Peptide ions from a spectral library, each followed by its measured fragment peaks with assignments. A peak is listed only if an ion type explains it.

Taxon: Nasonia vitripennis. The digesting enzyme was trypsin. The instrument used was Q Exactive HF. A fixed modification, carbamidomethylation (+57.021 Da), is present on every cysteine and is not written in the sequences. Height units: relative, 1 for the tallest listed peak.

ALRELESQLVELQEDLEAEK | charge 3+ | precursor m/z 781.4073
927.487 1.00 [b8], 1040.573 0.77 [b9], 1203.571 0.59 [y10], 833.385 0.50 [y7], 1074.529 0.50 [y9],
961.445 0.48 [y8], 1268.682 0.35 [b11], 520.790 0.29 [b9++], 1139.642 0.28 [b10], 944.416 0.28 [y8-NH3],
704.345 0.27 [y6], 347.191 0.26 [y3], 712.399 0.25 [b6], 1302.642 0.24 [y11], 464.248 0.23 [b8++],
589.317 0.18 [y5], 215.139 0.17 [int(EL-CO)], 476.234 0.16 [y4], 229.118 0.15 [int(VE)], 1186.557 0.13 [y10-NH3],
455.240 0.13 [b8-H2O++], 1185.561 0.12 [y10-H2O], 242.150 0.11 [int(QL)], 216.098 0.11 [int(SQ)], 799.425 0.10 [b7],
570.327 0.10 [b10++], 201.123 0.10 [int(VE-CO)], 943.430 0.10 [y8-H2O], 185.164 0.09 [int(LV-CO)], 225.122 0.09 [int(EL-H2O)],
458.222 0.09 [y4-H2O], 1111.638 0.08 [a10], 472.222 0.08 [y8-H2O++], 213.159 0.08 [int(LV)], 583.351 0.08 [b5],
1381.755 0.07 [b12], 276.155 0.07 [y2], 243.133 0.07 [int(EL)]
Probability correct: 99%

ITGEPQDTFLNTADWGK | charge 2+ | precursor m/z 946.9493
746.854 1.00 [y13++], 1492.705 0.81 [y13], 244.165 0.50 [a3], 215.138 0.42 [b2], 1267.595 0.37 [y11],
341.144 0.36 [int(PQD)], 226.118 0.33 [int(PQ)], 254.149 0.33 [b3-H2O], 791.363 0.32 [y7], 1051.518 0.29 [y9],
904.451 0.27 [y8], 204.134 0.27 [y2], 288.118 0.26 [int(TGE)], 373.208 0.24 [a4], 187.143 0.24 [a2],
1152.564 0.24 [y10], 401.203 0.24 [b4], 738.347 0.23 [y13-NH3++], 677.323 0.19 [y6], 505.240 0.17 [y4],
147.112 0.17 [y1], 576.278 0.16 [y5], 737.851 0.15 [y13-H2O++], 442.191 0.12 [int(PQDT)], 159.076 0.12 [int(TG)],
187.071 0.11 [int(GE)], 272.162 0.10 [b3], 702.345 0.10 [int(PQDTFL)], 1474.701 0.10 [y13-H2O], 198.124 0.09 [int(PQ-CO)],
589.258 0.09 [int(PQDTF)]
Probability correct: 90%

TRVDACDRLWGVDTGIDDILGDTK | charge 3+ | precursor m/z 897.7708
1023.468 1.00 [b18++], 248.160 0.97 [y2], 1222.581 0.88 [b22++], 772.865 0.87 [b13++], 1147.585 0.36 [y11],
965.956 0.34 [b17++], 472.251 0.31 [b4], 1136.562 0.29 [b20++], 420.208 0.27 [y4], 818.337 0.27 [b7],
533.293 0.27 [y5], 646.378 0.26 [y6], 891.779 0.25 [prec-H2O+++], 1080.019 0.24 [b19++], 761.407 0.19 [y7],
1071.511 0.17 [b19-NH3++], 1110.536 0.16 [y20++], 937.487 0.15 [y17++], 876.430 0.14 [y8], 230.150 0.13 [y2-H2O],
1165.065 0.12 [b21++], 1273.110 0.12 [b23++], 715.348 0.11 [b12++], 363.188 0.10 [y3], 1262.615 0.10 [y12],
858.413 0.09 [y8-H2O], 1070.502 0.08 [b9-NH3], 241.130 0.08 [b2-NH3], 823.401 0.08 [b14++]
Probability correct: 99%